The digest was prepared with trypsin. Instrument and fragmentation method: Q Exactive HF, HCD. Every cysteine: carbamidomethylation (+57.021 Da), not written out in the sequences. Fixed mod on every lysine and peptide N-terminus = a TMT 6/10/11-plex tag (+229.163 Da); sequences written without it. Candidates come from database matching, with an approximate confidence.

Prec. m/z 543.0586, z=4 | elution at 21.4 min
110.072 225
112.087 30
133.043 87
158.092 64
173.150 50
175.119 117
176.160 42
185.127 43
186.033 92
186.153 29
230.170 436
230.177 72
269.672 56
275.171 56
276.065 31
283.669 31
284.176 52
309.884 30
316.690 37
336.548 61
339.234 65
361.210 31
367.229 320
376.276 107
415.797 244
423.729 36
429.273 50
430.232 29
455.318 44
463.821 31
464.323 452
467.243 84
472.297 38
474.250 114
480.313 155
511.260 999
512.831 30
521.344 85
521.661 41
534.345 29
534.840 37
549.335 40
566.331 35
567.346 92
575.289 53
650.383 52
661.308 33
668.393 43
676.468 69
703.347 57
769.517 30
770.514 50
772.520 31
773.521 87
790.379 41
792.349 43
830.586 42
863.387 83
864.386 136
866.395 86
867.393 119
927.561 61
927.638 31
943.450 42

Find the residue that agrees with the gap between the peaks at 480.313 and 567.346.
Gap of 87.033 observed, consistent with residue mass 87.032 for serine (S).

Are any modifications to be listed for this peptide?
Modifications to report: none.

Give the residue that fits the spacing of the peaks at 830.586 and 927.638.
The separation is 97.052, consistent with proline (P) at residue mass 97.053.

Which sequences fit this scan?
{"HLSTCDGQNPPKK": 0.99}

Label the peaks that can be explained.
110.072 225 H immonium
112.087 30 unassigned
133.043 87 C(cam) immonium
158.092 64 unassigned
173.150 50 unassigned
175.119 117 unassigned
176.160 42 unassigned
185.127 43 unassigned
186.033 92 unassigned
186.153 29 unassigned
230.170 436 cleaved tag
230.177 72 unassigned
269.672 56 unassigned
275.171 56 b3-18(2+)
276.065 31 unassigned
283.669 31 unassigned
284.176 52 b3(2+)
309.884 30 y4(3+)
316.690 37 unassigned
336.548 61 unassigned
339.234 65 a1
361.210 31 unassigned
367.229 320 b1
376.276 107 y1
415.797 244 y3(2+)
423.729 36 unassigned
429.273 50 unassigned
430.232 29 unassigned
455.318 44 unassigned
463.821 31 unassigned
464.323 452 y4(2+)
467.243 84 unassigned
472.297 38 unassigned
474.250 114 unassigned
480.313 155 b2
511.260 999 unassigned
512.831 30 y5-17(2+)
521.344 85 y5(2+)
521.661 41 unassigned
534.345 29 unassigned
534.840 37 unassigned
549.335 40 b3-18
566.331 35 unassigned
567.346 92 b3
575.289 53 unassigned
650.383 52 b4-18
661.308 33 b10-18(2+)
668.393 43 b4
676.468 69 unassigned
703.347 57 unassigned
769.517 30 unassigned
770.514 50 unassigned
772.520 31 unassigned
773.521 87 unassigned
790.379 41 unassigned
792.349 43 unassigned
830.586 42 y3
863.387 83 unassigned
864.386 136 unassigned
866.395 86 unassigned
867.393 119 unassigned
927.561 61 unassigned
927.638 31 y4
943.450 42 b6

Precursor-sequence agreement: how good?
With a calculated m/z of 543.0568, the error comes to +3.3 ppm.